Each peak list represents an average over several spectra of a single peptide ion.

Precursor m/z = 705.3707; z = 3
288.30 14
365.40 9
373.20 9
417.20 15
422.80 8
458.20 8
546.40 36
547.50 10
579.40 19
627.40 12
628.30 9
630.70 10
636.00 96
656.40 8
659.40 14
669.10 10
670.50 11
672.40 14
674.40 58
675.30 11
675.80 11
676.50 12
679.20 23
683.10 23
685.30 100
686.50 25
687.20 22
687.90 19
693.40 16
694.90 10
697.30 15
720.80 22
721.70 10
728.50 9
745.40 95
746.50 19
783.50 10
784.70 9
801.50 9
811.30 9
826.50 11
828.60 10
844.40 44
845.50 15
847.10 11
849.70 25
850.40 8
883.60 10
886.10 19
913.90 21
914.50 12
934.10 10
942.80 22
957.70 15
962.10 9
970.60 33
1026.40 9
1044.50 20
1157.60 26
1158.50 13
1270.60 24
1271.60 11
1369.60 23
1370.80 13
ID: TEISQLEQDLLVAQEELR
Estimated confidence: confident, 99%
Runners-up: none
Modifications: none | Calculated monoisotopic mass: 2113.0903 Da | Intensity explained: 70%
Peak identities:
288.30 14 y2
365.40 9 unknown
373.20 9 y6++
417.20 15 y3
422.80 8 y7++
458.20 8 unknown
546.40 36 y4
547.50 10 y4 M+1
579.40 19 b10++
627.40 12 unknown
628.30 9 unknown
630.70 10 unknown
636.00 96 b11++
656.40 8 y5-H2O
659.40 14 unknown
669.10 10 unknown
670.50 11 unknown
672.40 14 b6
674.40 58 y5
675.30 11 y5 M+1
675.80 11 unknown
676.50 12 b12-H2O++
679.20 23 unknown
683.10 23 unknown
685.30 100 b12++
686.50 25 unknown
687.20 22 unknown
687.90 19 unknown
693.40 16 unknown
694.90 10 unknown
697.30 15 unknown
720.80 22 b13++
721.70 10 unknown
728.50 9 unknown
745.40 95 y6
746.50 19 y6 M+1
783.50 10 b7-H2O
784.70 9 unknown
801.50 9 b7
811.30 9 unknown
826.50 11 y7-H2O
828.60 10 unknown
844.40 44 y7
845.50 15 y7 M+1
847.10 11 unknown
849.70 25 b15++
850.40 8 unknown
883.60 10 unknown
886.10 19 y15++
913.90 21 b16++
914.50 12 unknown
934.10 10 unknown
942.80 22 y16++
957.70 15 y8
962.10 9 unknown
970.60 33 b17++
1026.40 9 unknown
1044.50 20 b9
1157.60 26 b10
1158.50 13 b10 M+1
1270.60 24 b11
1271.60 11 b11 M+1
1369.60 23 b12
1370.80 13 unknown

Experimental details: Taxonomy: Schizosaccharomyces pombe. Fragmentation = CID. MS2 resolution: low (0.5 m/z tolerance).